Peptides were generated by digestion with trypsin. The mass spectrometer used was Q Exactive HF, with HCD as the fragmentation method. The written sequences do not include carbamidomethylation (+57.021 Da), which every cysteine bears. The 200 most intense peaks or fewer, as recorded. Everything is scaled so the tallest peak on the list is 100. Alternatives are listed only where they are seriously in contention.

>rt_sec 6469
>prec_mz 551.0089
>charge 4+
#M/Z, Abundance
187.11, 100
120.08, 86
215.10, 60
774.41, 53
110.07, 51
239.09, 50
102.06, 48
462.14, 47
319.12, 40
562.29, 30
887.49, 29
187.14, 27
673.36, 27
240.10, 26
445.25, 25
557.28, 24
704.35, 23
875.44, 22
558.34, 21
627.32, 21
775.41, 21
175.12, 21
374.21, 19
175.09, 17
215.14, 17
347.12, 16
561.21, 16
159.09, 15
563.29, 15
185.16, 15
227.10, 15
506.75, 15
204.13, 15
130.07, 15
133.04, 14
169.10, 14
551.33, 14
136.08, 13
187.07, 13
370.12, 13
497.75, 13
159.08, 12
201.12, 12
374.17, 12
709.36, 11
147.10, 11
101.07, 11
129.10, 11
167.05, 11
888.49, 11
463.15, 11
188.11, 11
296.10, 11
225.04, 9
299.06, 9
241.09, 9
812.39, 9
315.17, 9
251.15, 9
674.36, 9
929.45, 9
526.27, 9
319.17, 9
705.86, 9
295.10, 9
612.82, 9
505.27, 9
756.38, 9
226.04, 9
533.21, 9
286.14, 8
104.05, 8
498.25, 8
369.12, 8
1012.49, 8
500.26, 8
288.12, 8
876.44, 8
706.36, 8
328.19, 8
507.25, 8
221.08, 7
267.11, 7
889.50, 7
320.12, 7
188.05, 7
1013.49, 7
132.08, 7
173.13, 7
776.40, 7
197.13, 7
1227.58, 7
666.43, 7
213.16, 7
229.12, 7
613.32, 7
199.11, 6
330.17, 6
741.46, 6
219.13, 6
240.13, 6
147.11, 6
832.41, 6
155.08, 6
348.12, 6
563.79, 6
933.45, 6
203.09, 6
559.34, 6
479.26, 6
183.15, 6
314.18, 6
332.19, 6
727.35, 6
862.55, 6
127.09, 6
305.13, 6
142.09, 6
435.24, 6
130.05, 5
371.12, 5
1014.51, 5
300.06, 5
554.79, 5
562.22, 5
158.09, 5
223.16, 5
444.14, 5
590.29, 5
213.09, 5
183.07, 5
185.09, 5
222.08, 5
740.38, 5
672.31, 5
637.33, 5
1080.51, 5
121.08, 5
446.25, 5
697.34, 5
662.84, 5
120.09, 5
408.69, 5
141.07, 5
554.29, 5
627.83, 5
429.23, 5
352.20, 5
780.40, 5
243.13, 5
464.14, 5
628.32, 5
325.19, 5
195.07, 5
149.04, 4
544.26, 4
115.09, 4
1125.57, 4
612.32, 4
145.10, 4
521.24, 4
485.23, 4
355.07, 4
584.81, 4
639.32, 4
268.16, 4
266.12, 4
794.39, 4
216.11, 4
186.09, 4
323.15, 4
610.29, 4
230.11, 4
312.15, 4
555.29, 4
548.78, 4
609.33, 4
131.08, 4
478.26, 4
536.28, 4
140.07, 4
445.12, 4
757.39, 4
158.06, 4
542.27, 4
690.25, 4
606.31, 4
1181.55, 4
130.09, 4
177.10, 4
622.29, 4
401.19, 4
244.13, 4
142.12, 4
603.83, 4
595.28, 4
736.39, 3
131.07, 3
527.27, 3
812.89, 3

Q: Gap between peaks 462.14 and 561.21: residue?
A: Subtraction gives 99.07, which matches the residue mass of valine (V) (99.07).

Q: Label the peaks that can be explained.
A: [(147.11, "y1 +K"), (204.13, "y2 +G"), (332.19, "y3 +Q"), (627.32, "y6 +TGH"), (875.44, "y8 +TF"), (1012.49, "y9 +H"), (506.75, "y9^2"), (1125.57, "y10 +L"), (612.82, "y11^2 +V"), (705.86, "y13^2 +GE"), (756.38, "y14^2 +T"), (347.12, "b2 +CW"), (462.14, "b3 +D"), (561.21, "b4 +V"), (690.25, "b5 +E"), (129.10, "y1-18"), (130.09, "y1-17"), (187.11, "y2-17"), (314.18, "y3-18"), (315.17, "y3-17"), (497.75, "y9-18^2"), (554.29, "y10-18^2"), (603.83, "y11-18^2"), (697.34, "y13-17^2"), (812.39, "y15-17^2"), (444.14, "b3-18"), (133.04, "a1"), (319.12, "a2"), (533.21, "a4"), (286.14, "int GEV"), (288.12, "int ETG"), (312.15, "int VET-18"), (323.15, "int GHQ"), (330.17, "int VET"), (352.20, "int LHT"), (479.26, "int EVLH"), (101.07, "imm(Q)"), (102.06, "imm(E)"), (110.07, "imm(H)"), (120.08, "imm(F)"), (159.09, "imm(W)"), (121.08, "imm(F) isotope"), (188.11, "y2-17 isotope"), (320.12, "a2 isotope"), (348.12, "b2 isotope"), (463.15, "b3 isotope"), (498.25, "y9-18^2 isotope"), (507.25, "y9^2 isotope"), (554.79, "y10-18^2 isotope"), (555.29, "y10-18^2 2nd isotope"), (562.22, "b4 isotope"), (613.32, "y11^2 isotope"), (628.32, "y6 isotope"), (706.36, "y13^2 isotope"), (812.89, "y15-17^2 isotope"), (876.44, "y8 isotope"), (1013.49, "y9 isotope")]

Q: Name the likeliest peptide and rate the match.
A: CWDVETGEVLHTFTGHQGK
Estimated confidence: very strong
Runners-up: none in contention

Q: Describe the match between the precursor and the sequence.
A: Taking 551.0075 as the calculated m/z, the error equals +2.6 ppm.